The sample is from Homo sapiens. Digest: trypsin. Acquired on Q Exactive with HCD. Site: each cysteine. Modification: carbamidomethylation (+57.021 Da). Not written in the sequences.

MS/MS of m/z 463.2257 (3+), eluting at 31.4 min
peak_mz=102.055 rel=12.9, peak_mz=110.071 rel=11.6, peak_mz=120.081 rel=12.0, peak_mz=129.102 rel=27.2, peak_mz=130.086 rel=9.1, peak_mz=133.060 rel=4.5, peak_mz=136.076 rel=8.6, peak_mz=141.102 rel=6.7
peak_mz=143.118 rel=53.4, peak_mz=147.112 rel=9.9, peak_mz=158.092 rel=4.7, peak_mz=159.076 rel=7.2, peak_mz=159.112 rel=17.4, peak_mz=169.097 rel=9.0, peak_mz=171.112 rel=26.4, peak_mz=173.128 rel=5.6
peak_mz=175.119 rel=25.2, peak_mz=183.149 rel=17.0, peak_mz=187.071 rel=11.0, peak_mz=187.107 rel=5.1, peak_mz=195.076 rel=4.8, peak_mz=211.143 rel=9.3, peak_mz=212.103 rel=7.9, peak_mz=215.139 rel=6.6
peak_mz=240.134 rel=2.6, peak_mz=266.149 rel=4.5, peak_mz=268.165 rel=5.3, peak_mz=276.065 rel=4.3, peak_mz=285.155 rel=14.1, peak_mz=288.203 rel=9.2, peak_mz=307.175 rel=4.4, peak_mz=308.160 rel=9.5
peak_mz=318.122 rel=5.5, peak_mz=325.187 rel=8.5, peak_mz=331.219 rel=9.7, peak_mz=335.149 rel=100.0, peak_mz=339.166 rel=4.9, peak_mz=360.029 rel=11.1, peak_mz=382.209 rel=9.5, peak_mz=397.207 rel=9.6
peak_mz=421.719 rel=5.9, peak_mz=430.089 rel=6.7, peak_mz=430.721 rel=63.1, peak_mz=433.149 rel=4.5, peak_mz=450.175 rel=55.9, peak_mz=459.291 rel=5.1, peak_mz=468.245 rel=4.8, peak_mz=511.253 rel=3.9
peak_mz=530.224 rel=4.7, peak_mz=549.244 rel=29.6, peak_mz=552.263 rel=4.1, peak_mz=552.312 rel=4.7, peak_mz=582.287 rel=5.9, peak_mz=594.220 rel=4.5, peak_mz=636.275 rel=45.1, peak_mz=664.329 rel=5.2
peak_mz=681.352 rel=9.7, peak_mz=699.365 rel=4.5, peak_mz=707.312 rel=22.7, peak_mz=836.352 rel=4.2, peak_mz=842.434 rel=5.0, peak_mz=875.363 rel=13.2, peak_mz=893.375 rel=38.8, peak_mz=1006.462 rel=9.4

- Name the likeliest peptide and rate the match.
  - AVNPLGEASVDCR (near certain)

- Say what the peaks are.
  [(175.12, "y_1 +R"), (335.15, "y_2 +C"), (450.18, "y_3 +D"), (549.24, "y_4 +V"), (636.28, "y_5 +S"), (707.31, "y_6 +A"), (836.35, "y_7 +E"), (893.38, "y_8 +G"), (1006.46, "y_9 +L"), (552.26, "y_10(2+) +P"), (171.11, "b_2 +AV"), (285.16, "b_3 +N"), (382.21, "b_4 +P"), (552.31, "b_6 +LG"), (681.35, "b_7 +E"), (158.09, "y_1-NH3"), (318.12, "y_2-NH3"), (433.15, "y_3-NH3"), (875.36, "y_8-H2O"), (664.33, "b_7-NH3"), (143.12, "a_2"), (159.08, "AS internal"), (159.11, "SV-CO internal"), (169.10, "SV-H2O internal"), (183.15, "PL-CO internal"), (187.07, "GE internal"), (187.11, "SV internal"), (211.14, "PL internal"), (212.10, "NP internal"), (268.17, "PLG internal"), (276.07, "DC internal"), (325.19, "NPL internal"), (397.21, "PLGE internal"), (468.25, "PLGEA internal"), (102.06, "imm E")]

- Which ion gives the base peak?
  Ion: y_2. m/z: 335.149. Corresponds to the last 2 residues (CR), charge 1+.

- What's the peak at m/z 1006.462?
  The peak at m/z 1006.462 is assigned to y_9, which represents the last 9 residues (LGEASVDCR), charge 1+.

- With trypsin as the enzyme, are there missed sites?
  Count: 0.

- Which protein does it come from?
  Myosin-binding protein H-like (MYBPHL, A2RUH7), residues 335 to 347.